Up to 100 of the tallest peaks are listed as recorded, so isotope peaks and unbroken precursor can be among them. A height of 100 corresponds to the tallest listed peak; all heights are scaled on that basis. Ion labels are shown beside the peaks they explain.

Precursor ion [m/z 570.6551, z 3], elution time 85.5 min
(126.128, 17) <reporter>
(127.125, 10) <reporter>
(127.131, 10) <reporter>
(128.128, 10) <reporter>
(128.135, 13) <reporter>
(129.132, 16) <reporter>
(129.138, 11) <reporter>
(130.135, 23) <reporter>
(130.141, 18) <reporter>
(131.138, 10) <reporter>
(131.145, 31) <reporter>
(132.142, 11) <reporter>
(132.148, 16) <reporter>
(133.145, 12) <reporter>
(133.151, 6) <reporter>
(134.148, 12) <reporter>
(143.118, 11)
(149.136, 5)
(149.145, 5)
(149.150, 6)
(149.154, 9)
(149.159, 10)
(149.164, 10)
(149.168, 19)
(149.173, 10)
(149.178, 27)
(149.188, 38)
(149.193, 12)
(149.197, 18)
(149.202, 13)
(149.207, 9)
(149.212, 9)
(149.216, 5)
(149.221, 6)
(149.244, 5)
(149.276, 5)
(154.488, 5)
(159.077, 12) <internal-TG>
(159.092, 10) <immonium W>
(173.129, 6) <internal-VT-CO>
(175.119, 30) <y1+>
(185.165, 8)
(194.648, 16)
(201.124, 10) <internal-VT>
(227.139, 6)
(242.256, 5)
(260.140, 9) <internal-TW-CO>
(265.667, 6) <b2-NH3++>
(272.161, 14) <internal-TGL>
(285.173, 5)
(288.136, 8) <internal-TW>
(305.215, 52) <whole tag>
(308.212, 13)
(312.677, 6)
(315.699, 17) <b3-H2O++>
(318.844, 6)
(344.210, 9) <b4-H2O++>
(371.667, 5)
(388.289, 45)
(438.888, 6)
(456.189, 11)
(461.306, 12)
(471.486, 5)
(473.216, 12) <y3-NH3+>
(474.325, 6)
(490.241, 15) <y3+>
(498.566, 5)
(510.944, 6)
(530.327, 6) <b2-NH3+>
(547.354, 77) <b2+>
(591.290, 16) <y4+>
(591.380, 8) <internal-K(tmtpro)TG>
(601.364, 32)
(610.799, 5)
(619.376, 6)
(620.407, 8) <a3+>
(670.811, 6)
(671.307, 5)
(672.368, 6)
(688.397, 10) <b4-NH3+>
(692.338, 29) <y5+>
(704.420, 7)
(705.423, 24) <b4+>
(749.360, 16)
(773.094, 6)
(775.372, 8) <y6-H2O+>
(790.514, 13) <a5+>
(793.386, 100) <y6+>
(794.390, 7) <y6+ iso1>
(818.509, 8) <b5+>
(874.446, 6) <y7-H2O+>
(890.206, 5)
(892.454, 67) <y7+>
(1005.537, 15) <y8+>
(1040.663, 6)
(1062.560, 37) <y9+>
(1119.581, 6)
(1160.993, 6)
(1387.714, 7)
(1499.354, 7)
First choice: NK(tmtpro)TGLVTTTWER
Probability correct: 0.99
Mods: a TMTpro tag on K2
Theoretical neutral mass: 1708.9433 Da
Mass error: +0.1 ppm
Bonds covered: 9 of 11
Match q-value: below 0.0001
From protein: DCC-interacting protein 13-beta (Appl2, Q8K3G9)
Protein positions: 288-299
Measured neutral mass: 1708.943 Da
Residues the ladder does not order: N1-K2, W10-E11

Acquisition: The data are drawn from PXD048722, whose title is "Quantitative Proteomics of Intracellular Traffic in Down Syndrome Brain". Origin (species): Mus musculus. The sample: strain: Ts65Dn x B6C3F1 offspring; material: cerebral cortex synaptic fraction; extract: Triton-insoluble synaptic fraction. Digestion protease: trypsin. Recorded on Orbitrap Fusion.